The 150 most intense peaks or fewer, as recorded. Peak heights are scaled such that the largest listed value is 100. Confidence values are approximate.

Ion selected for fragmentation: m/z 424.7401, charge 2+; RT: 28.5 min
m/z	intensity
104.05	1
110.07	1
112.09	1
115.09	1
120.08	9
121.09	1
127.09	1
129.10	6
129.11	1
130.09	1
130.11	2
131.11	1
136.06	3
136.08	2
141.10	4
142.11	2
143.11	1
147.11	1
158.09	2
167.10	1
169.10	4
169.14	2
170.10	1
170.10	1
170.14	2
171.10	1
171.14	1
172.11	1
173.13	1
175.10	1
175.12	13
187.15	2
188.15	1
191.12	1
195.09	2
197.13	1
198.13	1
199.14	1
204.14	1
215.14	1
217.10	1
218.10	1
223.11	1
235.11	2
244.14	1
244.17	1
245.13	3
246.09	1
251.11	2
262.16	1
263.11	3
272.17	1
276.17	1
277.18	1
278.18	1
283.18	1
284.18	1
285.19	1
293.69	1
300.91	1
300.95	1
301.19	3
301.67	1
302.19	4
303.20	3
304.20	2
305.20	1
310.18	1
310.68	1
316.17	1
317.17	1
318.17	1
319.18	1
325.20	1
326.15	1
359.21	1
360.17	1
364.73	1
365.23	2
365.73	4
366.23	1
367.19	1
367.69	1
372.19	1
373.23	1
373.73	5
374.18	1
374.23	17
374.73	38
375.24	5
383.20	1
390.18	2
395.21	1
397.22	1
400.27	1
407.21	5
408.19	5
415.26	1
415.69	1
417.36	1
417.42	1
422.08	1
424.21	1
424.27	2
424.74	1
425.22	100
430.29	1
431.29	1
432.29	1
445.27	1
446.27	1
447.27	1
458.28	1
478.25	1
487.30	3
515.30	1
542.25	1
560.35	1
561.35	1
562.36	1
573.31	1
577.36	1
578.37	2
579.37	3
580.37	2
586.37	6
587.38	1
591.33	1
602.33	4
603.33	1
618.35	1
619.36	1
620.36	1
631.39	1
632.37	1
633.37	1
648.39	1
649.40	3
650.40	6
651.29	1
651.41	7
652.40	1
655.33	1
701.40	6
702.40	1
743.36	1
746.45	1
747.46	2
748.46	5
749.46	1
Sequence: FDVSRPK (0.90)
Calculated monoisotopic mass: 847.4552 Da
Mass error: +12.3 ppm
Intensity explained: 11%
Bond coverage: 6 of 6
Fragment ions: 147.11 -> y1; 244.17 -> y2; 400.27 -> y3; 487.30 -> y4; 586.37 -> y5; 293.69 -> y5++; 701.40 -> y6; 263.11 -> b2; 129.10 -> y1-H2O; 130.09 -> y1-NH3; 235.11 -> a2; 424.74 -> precursor++; 112.09 -> Imm-R-NH3; 120.08 -> Imm-F; 129.11 -> Imm-R; 121.09 -> Imm-F isotope; 587.38 -> y5 isotope; 702.40 -> y6 isotope

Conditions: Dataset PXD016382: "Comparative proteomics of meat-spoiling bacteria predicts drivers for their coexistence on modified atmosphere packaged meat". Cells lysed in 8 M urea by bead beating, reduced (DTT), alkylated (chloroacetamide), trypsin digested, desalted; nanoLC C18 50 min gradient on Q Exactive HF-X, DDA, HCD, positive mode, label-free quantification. Sample conditions: material: bacterial cells; medium: meat simulation medium; time: exponential growth phase. Digestion of the proteins employed trypsin. MS instrument: Q Exactive HF-X | fragmentation: HCD.